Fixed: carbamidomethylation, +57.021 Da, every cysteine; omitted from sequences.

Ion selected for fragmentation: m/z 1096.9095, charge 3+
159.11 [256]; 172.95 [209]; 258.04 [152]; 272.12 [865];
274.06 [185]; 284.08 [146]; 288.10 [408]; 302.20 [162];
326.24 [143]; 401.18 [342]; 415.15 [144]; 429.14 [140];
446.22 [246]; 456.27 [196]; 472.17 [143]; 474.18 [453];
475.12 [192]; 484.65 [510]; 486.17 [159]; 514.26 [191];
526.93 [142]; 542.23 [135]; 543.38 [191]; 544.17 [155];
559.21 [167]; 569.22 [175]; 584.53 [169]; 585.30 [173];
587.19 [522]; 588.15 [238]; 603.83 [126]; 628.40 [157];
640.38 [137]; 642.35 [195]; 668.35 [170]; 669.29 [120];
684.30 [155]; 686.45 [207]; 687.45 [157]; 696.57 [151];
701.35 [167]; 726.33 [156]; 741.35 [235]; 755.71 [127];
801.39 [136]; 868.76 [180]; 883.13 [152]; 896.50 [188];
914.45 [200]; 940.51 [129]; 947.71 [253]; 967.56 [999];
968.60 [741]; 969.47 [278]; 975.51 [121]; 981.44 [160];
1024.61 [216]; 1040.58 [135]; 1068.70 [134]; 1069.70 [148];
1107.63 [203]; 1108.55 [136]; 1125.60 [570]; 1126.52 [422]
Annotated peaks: 272.12 y2, 401.18 y3, 472.17 y4, 543.38 y5, 642.35 y6, 741.35 y7, 967.56 y9, 1125.60 y11, 940.51 y19^2+, 868.76 y27^3+, 288.10 b3, 474.18 b4, 587.19 b5, 686.45 b6, 801.39 b7, 914.45 b8, 569.22 b5-H2O, 668.35 b6-H2O, 446.22 a4, 159.11 Imm-W, 475.12 b4 iso1, 588.15 b5 iso1, 968.60 y9 iso1, 1126.52 y11 iso1
Interpretation: TADWIVDLGPEGGVKGGEIVAVGTPEVVAAEPR
Match probability: 99%
Mods: none | Elemental formula: C146H234N38O48 | Error: +0.9 ppm | Intensity explained: 55% | Backbone bonds with an ion: 15 of 32 | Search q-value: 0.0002 | Precursor neutral mass: 3287.707 Da | Residues whose order the peaks leave open: T1-D3, G9-V14, K15-V22, G23-T24, P25-E26, P32-R33

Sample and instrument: The study covers Rhizobium sp. Leaf68 and Sphingomonas sp. Leaf257. The peptides come from proteins digested with trypsin. Mass spectrometer: Orbitrap Fusion. Fragmentation method: HCD. Expect fragment mass errors of up to 0.5 m/z.